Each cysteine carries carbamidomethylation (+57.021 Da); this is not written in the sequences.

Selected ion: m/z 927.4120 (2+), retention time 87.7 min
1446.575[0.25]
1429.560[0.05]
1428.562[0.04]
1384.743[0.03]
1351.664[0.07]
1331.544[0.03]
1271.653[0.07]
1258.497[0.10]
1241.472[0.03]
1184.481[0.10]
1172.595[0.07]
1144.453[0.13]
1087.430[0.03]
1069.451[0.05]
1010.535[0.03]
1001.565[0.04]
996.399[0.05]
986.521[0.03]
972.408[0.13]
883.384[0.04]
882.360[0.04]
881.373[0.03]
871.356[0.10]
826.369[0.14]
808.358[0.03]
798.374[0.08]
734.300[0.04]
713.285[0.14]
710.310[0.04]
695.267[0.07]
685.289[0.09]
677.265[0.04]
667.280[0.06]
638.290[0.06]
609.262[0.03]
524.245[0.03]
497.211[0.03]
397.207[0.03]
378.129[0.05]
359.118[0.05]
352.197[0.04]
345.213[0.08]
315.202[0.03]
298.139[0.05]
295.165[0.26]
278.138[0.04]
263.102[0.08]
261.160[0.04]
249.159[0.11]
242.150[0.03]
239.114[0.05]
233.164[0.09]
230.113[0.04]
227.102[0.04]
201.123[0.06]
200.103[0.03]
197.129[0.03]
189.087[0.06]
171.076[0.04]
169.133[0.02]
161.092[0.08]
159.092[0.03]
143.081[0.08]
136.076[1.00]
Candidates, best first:
1. STNGDTHLGGEDFDIYL, probability 0.99
Elemental formula: C80H116N20O31; Monoisotopic mass: 1852.8115 Da; Residues the ladder does not order: S1-T2, N3-H7, G10-E11, Y16-L17
Ions assigned:
1446.575[0.25] b(14)
1429.560[0.05] b(14)-NH3
1428.562[0.04] b(14)-H2O
1384.743[0.03] ?
1351.664[0.07] ?
1331.544[0.03] b(13)
1271.653[0.07] ?
1258.497[0.10] ?
1241.472[0.03] ?
1184.481[0.10] b(12)
1172.595[0.07] ?
1144.453[0.13] ?
1087.430[0.03] ?
1069.451[0.05] b(11)
1010.535[0.03] ?
1001.565[0.04] ?
996.399[0.05] ?
986.521[0.03] ?
972.408[0.13] ?
883.384[0.04] b(9)
882.360[0.04] ?
881.373[0.03] ?
871.356[0.10] ?
826.369[0.14] b(8)
808.358[0.03] b(8)-H2O
798.374[0.08] a(8)
734.300[0.04] ?
713.285[0.14] b(7)
710.310[0.04] ?
695.267[0.07] b(7)-H2O
685.289[0.09] a(7)
677.265[0.04] ?
667.280[0.06] ?
638.290[0.06] ?
609.262[0.03] ?
524.245[0.03] ?
497.211[0.03] ?
397.207[0.03] ?
378.129[0.05] int DFD
359.118[0.05] int GGED
352.197[0.04] int THL
345.213[0.08] ?
315.202[0.03] ?
298.139[0.05] ?
295.165[0.26] y(2)
278.138[0.04] ?
263.102[0.08] int DF
261.160[0.04] ?
249.159[0.11] ?
242.150[0.03] ?
239.114[0.05] int TH
233.164[0.09] ?
230.113[0.04] ?
227.102[0.04] ?
201.123[0.06] ?
200.103[0.03] ?
197.129[0.03] ?
189.087[0.06] b(2)
171.076[0.04] b(2)-H2O
169.133[0.02] ?
161.092[0.08] a(2)
159.092[0.03] ?
143.081[0.08] ?
136.076[1.00] imm. Y

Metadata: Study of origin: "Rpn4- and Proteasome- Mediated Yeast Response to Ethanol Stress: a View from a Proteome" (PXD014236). The sample analysed here came from Saccharomyces cerevisiae. Conditions of this sample: medium: YPD. Proteolytic enzyme: trypsin. The mass spectrometer used for acquisition was Q Exactive HF.